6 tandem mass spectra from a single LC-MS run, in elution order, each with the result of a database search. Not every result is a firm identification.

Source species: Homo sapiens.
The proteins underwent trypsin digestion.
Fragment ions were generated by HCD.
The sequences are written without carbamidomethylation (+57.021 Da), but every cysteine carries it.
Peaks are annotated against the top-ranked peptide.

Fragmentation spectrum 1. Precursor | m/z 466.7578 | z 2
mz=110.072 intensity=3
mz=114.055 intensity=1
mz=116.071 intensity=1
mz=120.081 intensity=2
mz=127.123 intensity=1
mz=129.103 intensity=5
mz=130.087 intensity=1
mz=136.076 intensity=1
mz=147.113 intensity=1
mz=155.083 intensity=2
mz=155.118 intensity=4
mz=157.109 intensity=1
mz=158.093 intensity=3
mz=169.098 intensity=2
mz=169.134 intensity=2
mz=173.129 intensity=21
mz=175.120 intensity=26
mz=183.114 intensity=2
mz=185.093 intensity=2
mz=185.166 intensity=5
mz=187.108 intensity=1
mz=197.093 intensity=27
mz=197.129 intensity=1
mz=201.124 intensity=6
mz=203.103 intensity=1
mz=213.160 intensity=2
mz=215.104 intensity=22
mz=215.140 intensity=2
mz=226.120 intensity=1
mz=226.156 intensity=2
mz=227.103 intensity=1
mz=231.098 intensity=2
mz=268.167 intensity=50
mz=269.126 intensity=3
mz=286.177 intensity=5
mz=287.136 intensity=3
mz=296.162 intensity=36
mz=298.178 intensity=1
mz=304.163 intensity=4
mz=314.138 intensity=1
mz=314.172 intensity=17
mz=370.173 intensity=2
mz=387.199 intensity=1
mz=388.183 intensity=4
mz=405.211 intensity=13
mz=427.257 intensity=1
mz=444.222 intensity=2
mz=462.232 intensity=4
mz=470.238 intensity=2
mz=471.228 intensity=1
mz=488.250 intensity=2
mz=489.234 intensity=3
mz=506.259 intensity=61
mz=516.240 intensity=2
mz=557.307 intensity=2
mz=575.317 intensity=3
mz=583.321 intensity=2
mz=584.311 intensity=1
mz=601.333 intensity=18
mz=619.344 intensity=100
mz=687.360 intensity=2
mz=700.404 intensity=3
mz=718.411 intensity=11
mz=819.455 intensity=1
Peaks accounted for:
- 175.120: y1+ +R
- 304.163: y2+ +E
- 405.211: y3+ +T
- 506.259: y4+ +T
- 619.344: y5+ +L
- 718.411: y6+ +V
- 819.455: y7+ +T
- 114.055: b1+ +(+42.01)-A
- 215.104: b2+ +T
- 314.172: b3+ +V
- 427.257: b4+ +L
- 157.109: y1-H2O+
- 158.093: y1-NH3+
- 287.136: y2-NH3+
- 387.199: y3-H2O+
- 388.183: y3-NH3+
- 488.250: y4-H2O+
- 489.234: y4-NH3+
- 601.333: y5-H2O+
- 700.404: y6-H2O+
- 197.093: b2-H2O+
- 296.162: b3-H2O+
- 187.108: a2+
- 286.177: a3+
- 173.129: int TV-CO
- 183.114: int TV-H2O
- 185.093: int TT-H2O
- 185.166: int VL-CO
- 197.129: int LT-H2O
- 201.124: int TV
- 203.103: int TT
- 213.160: int VL
- 215.140: int LT
- 231.098: int TE
Ranked matches: {"(+42.01)-ATVLTTER": "very strong"}
Molecular formula: C39H69N11O15
Precursor error: +3.8 ppm
From protein: Pre-mRNA-processing factor 19 (PRPF19, Q9UMS4)
Position in protein: 180-187
Species: Homo sapiens
Measured neutral mass: 931.501 Da
Order not fixed by the main ion series: none

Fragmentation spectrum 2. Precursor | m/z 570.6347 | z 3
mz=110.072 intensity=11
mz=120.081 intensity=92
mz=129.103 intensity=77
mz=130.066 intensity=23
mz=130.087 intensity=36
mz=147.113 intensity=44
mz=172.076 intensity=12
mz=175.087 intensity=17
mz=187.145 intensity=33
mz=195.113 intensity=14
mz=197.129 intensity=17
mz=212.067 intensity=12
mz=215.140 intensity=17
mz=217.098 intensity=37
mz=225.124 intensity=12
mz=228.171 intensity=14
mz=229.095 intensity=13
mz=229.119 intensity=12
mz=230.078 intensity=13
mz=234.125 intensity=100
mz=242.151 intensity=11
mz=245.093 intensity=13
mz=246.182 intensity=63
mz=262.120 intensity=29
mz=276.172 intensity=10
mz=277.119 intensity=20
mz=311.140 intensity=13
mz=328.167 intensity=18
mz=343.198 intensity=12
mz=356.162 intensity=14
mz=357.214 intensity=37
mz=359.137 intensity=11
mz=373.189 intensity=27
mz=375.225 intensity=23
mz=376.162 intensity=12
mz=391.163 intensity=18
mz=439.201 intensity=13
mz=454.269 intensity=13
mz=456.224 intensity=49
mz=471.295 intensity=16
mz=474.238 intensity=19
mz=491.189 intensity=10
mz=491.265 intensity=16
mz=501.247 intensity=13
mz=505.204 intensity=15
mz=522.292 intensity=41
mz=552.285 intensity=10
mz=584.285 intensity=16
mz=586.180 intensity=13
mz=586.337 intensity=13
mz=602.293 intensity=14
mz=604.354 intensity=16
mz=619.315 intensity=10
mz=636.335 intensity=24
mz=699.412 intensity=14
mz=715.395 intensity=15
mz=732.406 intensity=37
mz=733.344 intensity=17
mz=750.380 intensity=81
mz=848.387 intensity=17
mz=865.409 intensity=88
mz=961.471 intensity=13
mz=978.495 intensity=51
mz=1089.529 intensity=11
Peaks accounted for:
- 147.113: y1+ +K
- 246.182: y2+ +V
- 375.225: y3+ +E
- 522.292: y4+ +F
- 636.335: y5+ +N
- 750.380: y6+ +N
- 865.409: y7+ +D
- 978.495: y8+ +L
- 262.120: b2+ +NF
- 491.265: b4+ +KT
- 732.406: b6+ +LQ
- 129.103: y1-H2O+
- 130.087: y1-NH3+
- 228.171: y2-H2O+
- 357.214: y3-H2O+
- 619.315: y5-NH3+
- 848.387: y7-NH3+
- 961.471: y8-NH3+
- 1089.529: y9-NH3+
- 245.093: b2-NH3+
- 373.189: b3-NH3+
- 474.238: b4-NH3+
- 586.337: b5-H2O+
- 234.125: a2+
- 187.145: int TL-CO
- 197.129: int TL-H2O
- 215.140: int TL
- 229.095: int NN
- 229.119: int LD
- 230.078: int DN
- 242.151: int LQ
- 276.172: int FK
- 277.119: int FE
- 343.198: int TLQ
- 376.162: int NNF
- 391.163: int NFE
- 471.295: int KTLQ
- 491.189: int DNNF
- 505.204: int NNFE
- 120.081: imm(F)
Ranked matches: {"NFKTLQLDNNFEVK": "very strong"}
Molecular formula: C77H120N20O24
Precursor error: +2.2 ppm
From protein: Pre-mRNA-processing factor 19 (PRPF19, Q9UMS4)
Position in protein: 426-439
Species: Homo sapiens
Measured neutral mass: 1708.882 Da
Order not fixed by the main ion series: N1-F2, K3-T4, L5-Q6

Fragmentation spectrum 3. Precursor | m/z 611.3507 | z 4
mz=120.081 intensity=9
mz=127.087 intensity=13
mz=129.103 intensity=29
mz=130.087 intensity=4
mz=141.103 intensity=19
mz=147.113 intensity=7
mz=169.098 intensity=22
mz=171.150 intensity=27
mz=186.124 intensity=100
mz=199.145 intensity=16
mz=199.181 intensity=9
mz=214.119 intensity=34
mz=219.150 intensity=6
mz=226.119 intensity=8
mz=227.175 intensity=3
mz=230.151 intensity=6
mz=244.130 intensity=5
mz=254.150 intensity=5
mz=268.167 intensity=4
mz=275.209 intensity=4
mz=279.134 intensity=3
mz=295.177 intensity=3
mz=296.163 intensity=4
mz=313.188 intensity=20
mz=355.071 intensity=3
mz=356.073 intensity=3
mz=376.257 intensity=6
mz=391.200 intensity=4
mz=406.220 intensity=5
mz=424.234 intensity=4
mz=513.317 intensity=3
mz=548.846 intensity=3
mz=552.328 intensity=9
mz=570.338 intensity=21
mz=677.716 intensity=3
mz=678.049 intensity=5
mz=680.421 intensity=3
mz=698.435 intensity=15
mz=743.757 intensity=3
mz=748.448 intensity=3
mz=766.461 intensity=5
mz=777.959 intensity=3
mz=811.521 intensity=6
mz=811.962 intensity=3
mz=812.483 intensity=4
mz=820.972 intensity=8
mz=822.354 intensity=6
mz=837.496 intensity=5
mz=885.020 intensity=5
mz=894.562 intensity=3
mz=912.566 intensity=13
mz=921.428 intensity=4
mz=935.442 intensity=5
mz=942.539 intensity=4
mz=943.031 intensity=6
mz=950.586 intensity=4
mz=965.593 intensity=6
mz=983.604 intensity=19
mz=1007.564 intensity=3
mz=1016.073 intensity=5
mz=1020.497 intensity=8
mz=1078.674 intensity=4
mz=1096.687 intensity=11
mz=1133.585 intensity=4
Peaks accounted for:
- 147.113: y1+ +K
- 275.209: y2+ +K
- 376.257: y3+ +T
- 513.317: y4+ +H
- 570.338: y5+ +G
- 698.435: y6+ +K
- 811.521: y7+ +L
- 912.566: y8+ +T
- 983.604: y9+ +A
- 1096.687: y10+ +L
- 548.846: y10++
- 820.972: y15++
- 885.020: y16++ +K
- 942.539: y17++ +D
- 1016.073: y18++ +F
- 677.716: y18+++
- 743.757: y20+++ +VV
- 214.119: b2+ +NV
- 313.188: b3+ +V
- 129.103: y1-H2O+
- 130.087: y1-NH3+
- 552.328: y5-H2O+
- 680.421: y6-H2O+
- 894.562: y8-H2O+
- 965.593: y9-H2O+
- 1078.674: y10-H2O+
- 811.962: y15-H2O++
- 1007.564: y18-NH3++
- 295.177: b3-H2O+
- 296.163: b3-NH3+
- 186.124: a2+
- 171.150: int VV-CO
- 199.145: int VV
- 199.181: int IL-CO
- 227.175: int IL
- 230.151: int TK
- 244.130: int DK
- 391.200: int FDK
- 424.234: int KGHT
- 120.081: imm(F)
- 678.049: y18+++ 13C
Ranked matches: {"NVVVFDKSSEQILATLKGHTKK": "very strong"}
Molecular formula: C109H184N30O33
Precursor error: +3.9 ppm
From protein: Pre-mRNA-processing factor 19 (PRPF19, Q9UMS4)
Position in protein: 245-266
Species: Homo sapiens
Measured neutral mass: 2441.374 Da
Order not fixed by the main ion series: N1-V2, S8-I12

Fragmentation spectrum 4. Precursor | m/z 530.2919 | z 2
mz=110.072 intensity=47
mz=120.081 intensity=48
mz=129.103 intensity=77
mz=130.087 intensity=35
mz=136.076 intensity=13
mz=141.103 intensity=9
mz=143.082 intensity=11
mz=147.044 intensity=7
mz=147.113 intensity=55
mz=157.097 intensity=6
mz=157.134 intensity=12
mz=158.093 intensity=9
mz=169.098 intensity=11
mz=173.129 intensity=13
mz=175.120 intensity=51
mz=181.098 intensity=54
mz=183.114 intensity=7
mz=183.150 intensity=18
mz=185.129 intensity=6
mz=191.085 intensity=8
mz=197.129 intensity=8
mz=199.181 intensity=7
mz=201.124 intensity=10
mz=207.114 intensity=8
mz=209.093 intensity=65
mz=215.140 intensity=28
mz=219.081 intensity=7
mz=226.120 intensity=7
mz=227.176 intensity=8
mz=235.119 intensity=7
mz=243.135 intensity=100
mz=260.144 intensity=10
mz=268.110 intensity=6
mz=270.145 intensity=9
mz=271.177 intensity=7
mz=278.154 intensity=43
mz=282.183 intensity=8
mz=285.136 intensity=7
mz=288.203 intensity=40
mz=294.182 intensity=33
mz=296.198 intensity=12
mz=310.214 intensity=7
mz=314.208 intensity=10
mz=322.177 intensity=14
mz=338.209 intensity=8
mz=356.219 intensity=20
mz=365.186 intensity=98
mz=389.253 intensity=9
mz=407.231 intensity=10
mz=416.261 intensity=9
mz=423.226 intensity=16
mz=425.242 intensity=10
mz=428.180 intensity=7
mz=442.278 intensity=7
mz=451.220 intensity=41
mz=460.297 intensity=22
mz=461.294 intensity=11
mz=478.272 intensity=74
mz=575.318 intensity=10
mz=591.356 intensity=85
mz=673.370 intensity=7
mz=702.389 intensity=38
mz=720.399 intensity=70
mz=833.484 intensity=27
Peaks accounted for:
- 147.113: y1+ +K
- 278.154: y2+ +M
- 365.186: y3+ +S
- 478.272: y4+ +L
- 591.356: y5+ +L
- 720.399: y6+ +E
- 833.484: y7+ +I
- 129.103: y1-H2O+
- 130.087: y1-NH3+
- 260.144: y2-H2O+
- 702.389: y6-H2O+
- 209.093: b2-H2O+
- 322.177: b3-H2O+
- 451.220: b4-H2O+
- 173.129: int LS-CO
- 183.114: int LS-H2O
- 191.085: int SM-CO
- 199.181: int LL-CO
- 201.124: int LS
- 215.140: int IE-CO
- 219.081: int SM
- 227.176: int LL
- 243.135: int IE
- 296.198: int LLS-H2O
- 314.208: int LLS
- 338.209: int IEL-H2O
- 356.219: int IEL
Ranked matches: {"Q(+0.98)PIELLSMK": "very strong"}
Molecular formula: C47H82N10O15S
Precursor error: +1.0 ppm
From protein: Pre-mRNA-splicing factor SPF27 (BCAS2, O75934)
Position in protein: 77-85
Species: Homo sapiens
Measured neutral mass: 1058.569 Da
Order not fixed by the main ion series: Q1-P2

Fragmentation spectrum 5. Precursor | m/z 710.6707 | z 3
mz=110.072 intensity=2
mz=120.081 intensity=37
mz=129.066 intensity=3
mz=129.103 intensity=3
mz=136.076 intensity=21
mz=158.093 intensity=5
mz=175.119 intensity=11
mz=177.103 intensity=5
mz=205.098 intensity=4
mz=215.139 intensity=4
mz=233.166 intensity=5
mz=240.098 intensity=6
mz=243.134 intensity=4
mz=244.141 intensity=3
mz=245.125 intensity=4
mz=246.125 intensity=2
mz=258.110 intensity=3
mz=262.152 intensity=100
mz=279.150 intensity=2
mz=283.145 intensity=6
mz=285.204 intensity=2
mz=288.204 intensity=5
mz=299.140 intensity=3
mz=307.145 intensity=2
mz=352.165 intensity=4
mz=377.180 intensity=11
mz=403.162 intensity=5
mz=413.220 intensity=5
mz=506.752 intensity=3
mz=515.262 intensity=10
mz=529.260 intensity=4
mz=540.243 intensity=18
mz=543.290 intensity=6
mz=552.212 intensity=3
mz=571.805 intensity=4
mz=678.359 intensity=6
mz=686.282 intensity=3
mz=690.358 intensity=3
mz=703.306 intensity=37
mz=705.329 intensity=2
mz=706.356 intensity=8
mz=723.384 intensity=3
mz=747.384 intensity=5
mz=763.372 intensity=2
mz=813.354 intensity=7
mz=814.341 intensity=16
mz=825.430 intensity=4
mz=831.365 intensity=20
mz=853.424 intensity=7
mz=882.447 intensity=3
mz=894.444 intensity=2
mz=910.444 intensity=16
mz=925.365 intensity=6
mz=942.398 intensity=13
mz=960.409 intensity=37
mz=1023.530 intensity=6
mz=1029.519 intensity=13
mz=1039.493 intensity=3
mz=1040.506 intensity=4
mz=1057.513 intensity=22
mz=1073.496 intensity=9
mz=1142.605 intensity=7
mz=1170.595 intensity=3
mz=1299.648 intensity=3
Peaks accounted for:
- 175.119: y1+ +R
- 262.152: y2+ +S
- 377.180: y3+ +D
- 540.243: y4+ +Y
- 703.306: y5+ +Y
- 831.365: y6+ +Q
- 960.409: y7+ +E
- 1073.496: y8+ +I
- 285.204: b2+ +KR
- 543.290: b4+ +EE
- 706.356: b5+ +Y
- 853.424: b6+ +F
- 910.444: b7+ +G
- 1057.513: b8+ +F
- 529.260: b8++
- 1170.595: b9+ +I
- 1299.648: b10+ +E
- 158.093: y1-NH3+
- 244.141: y2-H2O+
- 245.125: y2-NH3+
- 686.282: y5-NH3+
- 813.354: y6-H2O+
- 814.341: y6-NH3+
- 942.398: y7-H2O+
- 1039.493: b8-H2O+
- 678.359: a5+
- 825.430: a6+
- 882.447: a7+
- 1029.519: a8+
- 1142.605: a9+
- 177.103: int FG-CO
- 205.098: int FG
- 215.139: int IE-CO
- 240.098: int EQ-H2O
- 243.134: int IE
- 258.110: int EQ
- 352.165: int FGF
- 120.081: imm(F)
- 136.076: imm(Y)
Ranked matches: {"KREEYFGFIEQYYDSR": "very strong"}
Molecular formula: C98H136N24O30
Precursor error: +2.3 ppm
From protein: TBC1 domain family member 22B (TBC1D22B, Q9NU19)
Position in protein: 241-256
Species: Homo sapiens
Measured neutral mass: 2128.990 Da
Order not fixed by the main ion series: K1-R2

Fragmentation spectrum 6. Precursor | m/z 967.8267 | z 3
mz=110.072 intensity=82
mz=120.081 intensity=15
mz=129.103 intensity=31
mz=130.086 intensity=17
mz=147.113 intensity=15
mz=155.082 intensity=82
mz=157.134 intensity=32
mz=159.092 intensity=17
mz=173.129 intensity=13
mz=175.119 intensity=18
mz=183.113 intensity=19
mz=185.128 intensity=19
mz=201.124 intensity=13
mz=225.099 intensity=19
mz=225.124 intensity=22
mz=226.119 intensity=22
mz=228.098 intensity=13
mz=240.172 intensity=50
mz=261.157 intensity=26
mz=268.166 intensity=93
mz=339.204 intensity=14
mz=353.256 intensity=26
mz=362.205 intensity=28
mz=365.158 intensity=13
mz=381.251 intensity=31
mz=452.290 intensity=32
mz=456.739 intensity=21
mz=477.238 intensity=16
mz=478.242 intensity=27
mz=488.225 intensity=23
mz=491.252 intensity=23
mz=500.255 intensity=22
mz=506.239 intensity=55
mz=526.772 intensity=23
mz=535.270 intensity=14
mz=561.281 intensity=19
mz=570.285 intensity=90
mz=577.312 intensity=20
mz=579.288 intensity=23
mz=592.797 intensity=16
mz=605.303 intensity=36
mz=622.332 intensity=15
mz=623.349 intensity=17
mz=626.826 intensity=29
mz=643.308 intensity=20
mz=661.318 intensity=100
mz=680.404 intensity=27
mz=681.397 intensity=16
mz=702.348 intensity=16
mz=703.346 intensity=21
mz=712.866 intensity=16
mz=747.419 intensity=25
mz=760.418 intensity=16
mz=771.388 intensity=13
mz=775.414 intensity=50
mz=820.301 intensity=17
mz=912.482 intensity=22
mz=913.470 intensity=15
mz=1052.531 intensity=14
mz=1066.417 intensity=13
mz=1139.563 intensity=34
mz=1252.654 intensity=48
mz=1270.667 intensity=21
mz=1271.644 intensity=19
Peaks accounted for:
- 147.113: y1+ +K
- 261.157: y2+ +N
- 362.205: y3+ +T
- 661.318: y6+ +PSD
- 622.332: b6+
- 129.103: y1-H2O+
- 130.086: y1-NH3+
- 643.308: y6-H2O+
- 506.239: b5-NH3+
- 605.303: b6-NH3+
- 775.414: b8-NH3+
- 456.739: b9-NH3++
- 500.255: b10-NH3++
- 579.288: b12-NH3++
- 1270.667: b13-NH3+
- 712.866: b15-NH3++
- 268.166: int IPG
- 381.251: int IPGI
- 452.290: int PGILA
- 110.072: imm(H)
Ranked matches: {"QVASHVGLHSASIPGILALDLCPSDTNK picked at isotope +1": "weak"}
Measured neutral mass: 2900.458 Da (M+1 peak)